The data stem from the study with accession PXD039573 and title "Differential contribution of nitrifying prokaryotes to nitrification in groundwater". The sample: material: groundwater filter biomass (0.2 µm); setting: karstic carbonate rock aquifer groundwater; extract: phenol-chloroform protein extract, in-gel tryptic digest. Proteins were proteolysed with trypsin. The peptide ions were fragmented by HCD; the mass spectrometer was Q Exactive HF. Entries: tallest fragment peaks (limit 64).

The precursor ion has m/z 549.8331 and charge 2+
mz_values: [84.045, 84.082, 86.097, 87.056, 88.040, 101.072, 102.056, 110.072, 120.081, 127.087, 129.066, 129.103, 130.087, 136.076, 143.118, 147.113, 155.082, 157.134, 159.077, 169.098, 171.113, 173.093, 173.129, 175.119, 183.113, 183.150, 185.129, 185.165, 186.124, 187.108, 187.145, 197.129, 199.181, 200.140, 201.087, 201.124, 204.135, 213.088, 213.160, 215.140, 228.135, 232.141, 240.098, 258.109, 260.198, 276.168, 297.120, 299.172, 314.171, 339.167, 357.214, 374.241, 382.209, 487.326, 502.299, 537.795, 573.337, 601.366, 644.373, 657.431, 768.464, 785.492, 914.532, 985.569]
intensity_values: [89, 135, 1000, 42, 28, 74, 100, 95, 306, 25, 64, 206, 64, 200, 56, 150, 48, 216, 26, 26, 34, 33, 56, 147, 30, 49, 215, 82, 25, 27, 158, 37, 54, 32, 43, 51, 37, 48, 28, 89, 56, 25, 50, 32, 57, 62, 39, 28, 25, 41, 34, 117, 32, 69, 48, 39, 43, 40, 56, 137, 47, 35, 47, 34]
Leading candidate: LAEQGLINLK
Assignment confidence: high, 99%
Modified residues: none
Calculated mass: 1097.6445 Da
Mass error: +6.5 ppm
Share of listed intensity explained: 60%
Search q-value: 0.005
Neutral mass: 1097.652 Da
Stretches of unproven order: G5-L6
Interpreted peaks: 86.097: L/I immonium | 157.134: a2 | 185.129: b2 | 129.103: y1-H2O | 147.113: y1 | 657.431: y6 | 84.082: K-NH3 immonium | 374.241: y3 | 102.056: E immonium | 84.045: E-H2O immonium | 101.072: Q immonium | 487.326: y4 | 130.087: y1-NH3 | 260.198: y2 | 228.135: int. IN | 143.118: int. GL-CO | 240.098: int. EQ-H2O | 914.532: y8 | 768.464: y7-NH3 | 201.087: int. AE | 87.056: N immonium | 785.492: y7 | 171.113: int. GL | 985.569: y9 | 357.214: y3-NH3 | 173.093: int. AE-CO | 200.140: int. IN-CO | 258.109: int. EQ | 299.172: int. QGL | 314.171: b3